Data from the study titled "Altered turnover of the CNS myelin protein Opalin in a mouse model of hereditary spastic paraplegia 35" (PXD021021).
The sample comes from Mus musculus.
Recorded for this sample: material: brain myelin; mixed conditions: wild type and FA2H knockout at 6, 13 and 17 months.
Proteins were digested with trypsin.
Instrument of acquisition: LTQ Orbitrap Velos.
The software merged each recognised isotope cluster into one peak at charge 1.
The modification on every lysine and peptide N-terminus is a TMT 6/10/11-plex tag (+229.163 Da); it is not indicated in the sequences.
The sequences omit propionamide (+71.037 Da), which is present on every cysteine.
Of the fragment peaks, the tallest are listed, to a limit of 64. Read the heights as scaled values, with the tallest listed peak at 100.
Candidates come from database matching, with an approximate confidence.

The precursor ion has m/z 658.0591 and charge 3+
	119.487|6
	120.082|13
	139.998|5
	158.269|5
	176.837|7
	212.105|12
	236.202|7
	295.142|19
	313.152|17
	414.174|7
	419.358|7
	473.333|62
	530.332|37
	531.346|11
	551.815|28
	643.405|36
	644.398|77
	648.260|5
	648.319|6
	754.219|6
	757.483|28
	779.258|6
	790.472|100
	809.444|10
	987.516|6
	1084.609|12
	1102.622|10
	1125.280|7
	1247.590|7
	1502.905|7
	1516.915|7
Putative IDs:
  TLAQFPNTLLGNPK | probable, 90%
Mods: only the fixed ones
Elemental formula: C85[13C]8H152N20[15N]2O24
Precursor mass error: -0.2 ppm
Backbone bonds with an ion: 6 of 13
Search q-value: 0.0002
Neutral mass: 1971.155 Da
Fragment annotation:
120.08 → immonium F
212.11 → internal-PN
295.14 → internal-PNT-H2O
313.15 → internal-PNT
473.33 → y2
643.41 → b4
644.40 → y4
757.48 → y5
790.47 → b5
1084.61 → b8-H2O
1102.62 → b8